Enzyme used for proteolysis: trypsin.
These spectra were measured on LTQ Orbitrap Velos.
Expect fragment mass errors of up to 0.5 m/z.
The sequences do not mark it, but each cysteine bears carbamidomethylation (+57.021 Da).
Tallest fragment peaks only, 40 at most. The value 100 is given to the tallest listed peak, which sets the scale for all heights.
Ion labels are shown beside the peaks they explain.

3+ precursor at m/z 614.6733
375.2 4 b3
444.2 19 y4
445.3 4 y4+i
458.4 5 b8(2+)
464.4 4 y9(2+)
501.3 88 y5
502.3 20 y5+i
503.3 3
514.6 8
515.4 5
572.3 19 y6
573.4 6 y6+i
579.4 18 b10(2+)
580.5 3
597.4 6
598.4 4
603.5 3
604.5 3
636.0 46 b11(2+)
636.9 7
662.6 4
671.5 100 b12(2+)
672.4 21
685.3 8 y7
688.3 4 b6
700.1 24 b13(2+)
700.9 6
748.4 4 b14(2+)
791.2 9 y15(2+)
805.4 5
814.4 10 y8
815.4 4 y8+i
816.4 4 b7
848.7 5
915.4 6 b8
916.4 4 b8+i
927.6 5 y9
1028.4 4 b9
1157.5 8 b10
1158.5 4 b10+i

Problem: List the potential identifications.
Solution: NFINAQQVIELAGPLSK
Confidence: 99%